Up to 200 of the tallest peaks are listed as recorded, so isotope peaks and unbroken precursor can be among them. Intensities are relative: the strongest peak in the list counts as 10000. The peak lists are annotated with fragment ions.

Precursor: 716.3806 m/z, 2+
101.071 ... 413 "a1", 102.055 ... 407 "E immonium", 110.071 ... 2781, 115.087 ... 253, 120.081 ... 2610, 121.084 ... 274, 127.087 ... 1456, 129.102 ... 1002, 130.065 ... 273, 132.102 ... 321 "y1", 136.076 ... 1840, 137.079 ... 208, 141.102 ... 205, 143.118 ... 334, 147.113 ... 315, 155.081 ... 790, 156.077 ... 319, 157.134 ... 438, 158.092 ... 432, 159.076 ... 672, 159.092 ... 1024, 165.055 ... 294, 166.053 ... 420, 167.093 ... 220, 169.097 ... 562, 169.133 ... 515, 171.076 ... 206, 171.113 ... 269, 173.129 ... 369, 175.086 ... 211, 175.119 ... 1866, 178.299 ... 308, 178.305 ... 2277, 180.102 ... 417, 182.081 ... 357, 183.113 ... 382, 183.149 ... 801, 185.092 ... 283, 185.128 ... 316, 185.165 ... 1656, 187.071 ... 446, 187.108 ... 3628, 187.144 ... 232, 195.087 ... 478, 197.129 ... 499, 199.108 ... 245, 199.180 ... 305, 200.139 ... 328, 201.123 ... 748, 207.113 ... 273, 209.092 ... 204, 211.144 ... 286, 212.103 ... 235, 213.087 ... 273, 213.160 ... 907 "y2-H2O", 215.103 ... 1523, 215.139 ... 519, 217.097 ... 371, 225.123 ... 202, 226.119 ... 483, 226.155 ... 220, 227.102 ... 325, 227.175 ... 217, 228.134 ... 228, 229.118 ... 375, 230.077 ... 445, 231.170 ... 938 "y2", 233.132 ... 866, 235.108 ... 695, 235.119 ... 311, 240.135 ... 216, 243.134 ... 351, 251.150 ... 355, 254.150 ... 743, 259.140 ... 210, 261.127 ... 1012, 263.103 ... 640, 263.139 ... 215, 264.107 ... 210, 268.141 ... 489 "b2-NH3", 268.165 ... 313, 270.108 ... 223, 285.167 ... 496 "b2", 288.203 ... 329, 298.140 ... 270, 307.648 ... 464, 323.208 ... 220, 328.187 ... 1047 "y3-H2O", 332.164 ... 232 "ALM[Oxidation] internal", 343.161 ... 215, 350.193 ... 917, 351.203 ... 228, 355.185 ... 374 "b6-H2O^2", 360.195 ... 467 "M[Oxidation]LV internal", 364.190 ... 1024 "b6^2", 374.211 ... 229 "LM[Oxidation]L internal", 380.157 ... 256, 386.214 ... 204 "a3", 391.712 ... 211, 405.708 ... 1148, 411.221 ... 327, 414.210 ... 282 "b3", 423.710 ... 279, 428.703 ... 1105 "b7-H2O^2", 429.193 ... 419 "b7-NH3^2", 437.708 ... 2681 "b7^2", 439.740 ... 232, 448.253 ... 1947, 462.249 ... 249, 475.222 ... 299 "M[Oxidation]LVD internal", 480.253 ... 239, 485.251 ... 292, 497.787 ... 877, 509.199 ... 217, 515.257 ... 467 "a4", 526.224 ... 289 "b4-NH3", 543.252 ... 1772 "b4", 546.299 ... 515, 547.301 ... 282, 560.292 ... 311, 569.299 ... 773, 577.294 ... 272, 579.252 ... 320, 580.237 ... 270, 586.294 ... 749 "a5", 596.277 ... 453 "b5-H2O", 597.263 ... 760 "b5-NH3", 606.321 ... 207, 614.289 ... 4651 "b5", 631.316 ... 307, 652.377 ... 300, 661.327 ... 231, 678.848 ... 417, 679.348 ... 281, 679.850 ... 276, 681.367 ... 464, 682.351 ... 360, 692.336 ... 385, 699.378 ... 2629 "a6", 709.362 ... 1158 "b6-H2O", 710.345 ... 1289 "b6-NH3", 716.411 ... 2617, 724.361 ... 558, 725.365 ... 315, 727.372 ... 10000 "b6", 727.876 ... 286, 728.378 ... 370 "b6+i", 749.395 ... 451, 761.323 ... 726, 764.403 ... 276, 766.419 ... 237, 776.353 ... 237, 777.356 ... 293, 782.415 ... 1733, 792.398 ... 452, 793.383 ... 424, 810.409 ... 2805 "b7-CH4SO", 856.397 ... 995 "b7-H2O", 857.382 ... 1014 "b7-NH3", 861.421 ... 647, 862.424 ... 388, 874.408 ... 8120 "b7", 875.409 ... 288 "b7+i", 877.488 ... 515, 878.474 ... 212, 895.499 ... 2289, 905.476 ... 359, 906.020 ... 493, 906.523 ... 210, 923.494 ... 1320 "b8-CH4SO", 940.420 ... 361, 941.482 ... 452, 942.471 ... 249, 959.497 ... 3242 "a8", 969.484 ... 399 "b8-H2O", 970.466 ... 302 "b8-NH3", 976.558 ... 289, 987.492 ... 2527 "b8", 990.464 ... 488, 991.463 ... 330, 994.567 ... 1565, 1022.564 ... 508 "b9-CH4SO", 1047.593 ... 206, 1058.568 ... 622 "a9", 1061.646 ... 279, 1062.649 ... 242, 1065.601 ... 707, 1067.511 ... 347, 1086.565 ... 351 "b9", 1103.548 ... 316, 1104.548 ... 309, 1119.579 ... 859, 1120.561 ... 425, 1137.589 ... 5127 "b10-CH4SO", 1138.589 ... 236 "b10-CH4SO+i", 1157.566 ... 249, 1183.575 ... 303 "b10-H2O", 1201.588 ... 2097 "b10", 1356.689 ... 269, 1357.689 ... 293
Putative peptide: QREEALM[Oxidation]LVDVL
Assignment confidence: secure, 99%
Lower-ranked matches: nothing close
Modifications: oxidation on M7
Calculated mass: 1430.7439 Da
Mass error: +1.9 ppm
Bonds covered: 10 of 11
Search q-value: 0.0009
Measured neutral mass: 1430.747 Da
Cleavage: one end was not made by the enzyme

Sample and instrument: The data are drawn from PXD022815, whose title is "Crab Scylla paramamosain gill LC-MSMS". Sample source (organism): Scylla paramamosain. The proteins were cleaved with trypsin. Setup: Orbitrap Fusion Lumos, HCD.